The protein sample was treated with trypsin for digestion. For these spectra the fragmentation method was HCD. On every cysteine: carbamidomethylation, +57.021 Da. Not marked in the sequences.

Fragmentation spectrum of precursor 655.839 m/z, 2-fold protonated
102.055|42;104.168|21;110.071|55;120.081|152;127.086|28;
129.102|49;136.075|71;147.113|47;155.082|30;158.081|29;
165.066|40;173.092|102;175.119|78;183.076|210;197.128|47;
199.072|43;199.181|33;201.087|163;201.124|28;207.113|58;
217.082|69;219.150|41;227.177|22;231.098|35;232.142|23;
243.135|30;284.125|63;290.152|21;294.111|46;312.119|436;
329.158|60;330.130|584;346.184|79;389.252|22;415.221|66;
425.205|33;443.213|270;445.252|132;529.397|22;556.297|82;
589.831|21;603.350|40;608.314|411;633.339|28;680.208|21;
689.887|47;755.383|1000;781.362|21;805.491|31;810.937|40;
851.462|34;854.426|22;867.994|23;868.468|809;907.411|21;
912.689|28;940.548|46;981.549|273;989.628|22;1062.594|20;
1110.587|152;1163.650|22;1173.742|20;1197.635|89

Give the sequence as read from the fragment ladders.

With a charge of 2+, the precursor at m/z 655.839 amounts to 1309.663 Da as a neutral molecule.

y-ion ladder, read starting at the C-terminus, from H2O plus a proton (19.018):
y1 175.119: +156.101 = R
y2 232.142: +57.023 = G
y3 346.184: +114.042 = N
y4 445.252: +99.068 = V
y5 608.314: +163.062 = Y
y6 755.383: +147.069 = F
y7 868.468: +113.085 = L/I
y8 981.549: +113.081 = L/I
y9 1110.587: +129.038 = E
y10 1197.635: +87.048 = S
Step from the last y ion to MH+: 113.04 = A with the terminal +42.01

b series | from N-terminus | start H+ (1.007):
b2 201.087: +200.080 = a gap (could be A + E, in either order)
b3 330.130: +129.043 = E
b4 443.213: +113.083 = L/I
b5 556.297: +113.084 = L/I

The spectrum is assigned to [+42.0106]-ASELLFYVNGR, calculated mass 1309.667 Da. The steps do not tell L from I, so the letters chosen there are not shown by the ladders.

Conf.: 99%
Interpreted peaks: y6 at 755.38; y7 at 868.47; b3 at 330.13; b3-H2O at 312.12; y5 at 608.31; y8 at 981.55; b4 at 443.21; b2-H2O at 183.08; b2 at 201.09; imm. F at 120.08; y9 at 1110.59; y4 at 445.25; a2 at 173.09; y10 at 1197.64; b5 at 556.30; y3 at 346.18; y1 at 175.12; imm. Y at 136.08; int. SE at 217.08; a4 at 415.22; y3-NH3 at 329.16; int. SE-H2O at 199.07; imm. E at 102.06; b4-H2O at 425.21; int. LL-CO at 199.18; int. EL at 243.14; y2 at 232.14; int. LL at 227.18